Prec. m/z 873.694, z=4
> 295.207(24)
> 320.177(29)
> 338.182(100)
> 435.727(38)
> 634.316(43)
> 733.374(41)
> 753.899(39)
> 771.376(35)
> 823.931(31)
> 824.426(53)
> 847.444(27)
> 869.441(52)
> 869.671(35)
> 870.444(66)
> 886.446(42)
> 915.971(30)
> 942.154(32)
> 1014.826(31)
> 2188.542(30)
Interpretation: SLHLEASLDKELYYHGEPLNVNVHVTNNSAK (about even, 60%)
Ions assigned:
b3	338.18
y8++	435.73
y6	634.32
y14++	753.90
precursor-NH3++++	869.44
y8	870.44

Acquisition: In terms of species, the sample is from Mus musculus. Peptides were produced with trypsin as the protease. Instrument and fragmentation method: Orbitrap Exploris 480, HCD.